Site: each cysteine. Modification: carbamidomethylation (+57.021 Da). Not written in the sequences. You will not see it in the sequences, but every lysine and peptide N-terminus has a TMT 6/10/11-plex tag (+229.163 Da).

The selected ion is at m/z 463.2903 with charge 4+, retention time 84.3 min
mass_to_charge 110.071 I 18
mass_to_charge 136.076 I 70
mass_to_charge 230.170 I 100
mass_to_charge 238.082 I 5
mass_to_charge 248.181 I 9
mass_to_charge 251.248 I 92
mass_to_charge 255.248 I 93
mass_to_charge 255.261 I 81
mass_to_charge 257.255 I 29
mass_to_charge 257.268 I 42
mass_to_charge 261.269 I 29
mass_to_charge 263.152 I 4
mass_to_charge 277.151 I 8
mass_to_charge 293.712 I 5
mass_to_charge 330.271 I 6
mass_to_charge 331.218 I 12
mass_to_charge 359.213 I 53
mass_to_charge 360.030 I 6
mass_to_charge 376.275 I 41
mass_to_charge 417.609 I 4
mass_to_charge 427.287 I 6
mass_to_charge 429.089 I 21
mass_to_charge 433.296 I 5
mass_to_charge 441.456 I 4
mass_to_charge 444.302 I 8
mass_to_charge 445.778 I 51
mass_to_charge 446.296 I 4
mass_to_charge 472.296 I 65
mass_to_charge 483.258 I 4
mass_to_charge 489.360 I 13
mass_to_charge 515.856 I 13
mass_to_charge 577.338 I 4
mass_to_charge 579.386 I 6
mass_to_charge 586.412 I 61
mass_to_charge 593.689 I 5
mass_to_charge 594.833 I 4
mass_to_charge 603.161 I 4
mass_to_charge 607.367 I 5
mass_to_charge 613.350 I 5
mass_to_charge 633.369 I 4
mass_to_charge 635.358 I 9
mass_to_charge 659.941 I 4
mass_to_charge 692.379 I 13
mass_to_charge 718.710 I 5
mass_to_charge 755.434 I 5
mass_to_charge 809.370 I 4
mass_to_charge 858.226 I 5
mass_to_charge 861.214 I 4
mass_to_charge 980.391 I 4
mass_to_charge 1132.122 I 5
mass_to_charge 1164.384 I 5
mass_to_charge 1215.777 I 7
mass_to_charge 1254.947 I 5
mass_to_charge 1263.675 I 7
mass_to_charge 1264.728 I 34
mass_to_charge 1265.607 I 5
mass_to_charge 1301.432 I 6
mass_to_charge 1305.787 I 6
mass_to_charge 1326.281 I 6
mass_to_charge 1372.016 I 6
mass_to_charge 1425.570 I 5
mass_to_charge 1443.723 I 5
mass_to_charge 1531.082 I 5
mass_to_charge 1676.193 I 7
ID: ELYGQSKPLK (0.99)
Mods: only the fixed ones | Molecular formula: C77[13C]12H147N16[15N]3O22 | Precursor error: +2.1 ppm | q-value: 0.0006 | Source protein: adenosylhomocysteinase (A0A3Q2DK66) | Location: 37-46 | Neutral mass: 1849.132 Da
What each peak is: 136.076 -> imm Y, 230.170 -> cleaved tag, 293.712 -> y3(2+), 331.218 -> a1, 359.213 -> b1, 376.275 -> y1, 444.302 -> a2, 472.296 -> b2, 489.360 -> y2, 515.856 -> y5(2+), 586.412 -> y3, 607.367 -> a3, 635.358 -> b3, 692.379 -> b4, 1215.777 -> y7, 1264.728 -> b7

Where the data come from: The sample under study is from Cyprinodon variegatus. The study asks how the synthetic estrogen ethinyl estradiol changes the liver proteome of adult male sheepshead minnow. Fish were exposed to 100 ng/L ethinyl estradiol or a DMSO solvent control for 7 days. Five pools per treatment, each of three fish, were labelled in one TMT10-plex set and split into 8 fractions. Experimental condition: run type: fraction series; material: liver; sex: male; TMT mix: 5 ethinyl estradiol 100 ng/L pools and 5 solvent control (DMSO) pools; time: 7 days exposure. Enzymatic digestion was performed using trypsin. Recorded on LTQ Orbitrap Elite.